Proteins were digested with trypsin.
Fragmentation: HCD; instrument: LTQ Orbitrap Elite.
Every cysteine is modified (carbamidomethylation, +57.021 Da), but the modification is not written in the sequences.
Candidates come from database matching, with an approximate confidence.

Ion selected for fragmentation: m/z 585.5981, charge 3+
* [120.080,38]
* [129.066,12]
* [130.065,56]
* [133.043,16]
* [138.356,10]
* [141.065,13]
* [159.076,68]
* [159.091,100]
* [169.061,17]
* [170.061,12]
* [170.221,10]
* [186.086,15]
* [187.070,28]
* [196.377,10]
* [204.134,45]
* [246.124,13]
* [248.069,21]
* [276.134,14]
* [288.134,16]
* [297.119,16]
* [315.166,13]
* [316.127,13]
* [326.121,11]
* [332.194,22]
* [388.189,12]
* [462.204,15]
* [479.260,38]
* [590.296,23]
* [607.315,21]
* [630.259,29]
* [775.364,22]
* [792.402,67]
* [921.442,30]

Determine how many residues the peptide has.
Peptide length = 15 residues.

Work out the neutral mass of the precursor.
Multiplying (m/z − 1.00728) by 3 gives a neutral mass of 1753.772 Da.

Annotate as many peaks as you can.
204.134 y2, 332.194 y3, 479.260 y4, 607.315 y5, 792.402 y7, 921.442 y8, 187.070 b2, 315.166 y3-17, 590.296 y5-17, 775.364 y7-17, 388.189 y7-17^2+, 169.061 b2-18, 630.259 b6-18, 159.076 a2, 186.086 internal-GQ, 248.069 internal-SC, 276.134 internal-QF, 288.134 internal-TW, 316.127 internal-WE, 462.204 internal-SCLT, 120.080 imm(F), 133.043 imm(C(cam)), 159.091 imm(W)

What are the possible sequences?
{"DASCLTWEGQQFQGK": "99%"}

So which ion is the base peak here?
Peak at m/z 159.091, assigned imm(W): the immonium ion of tryptophan.

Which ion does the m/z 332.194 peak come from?
The signal at m/z 332.194 is annotated y3: the last 3 residues (QGK), charge 1+.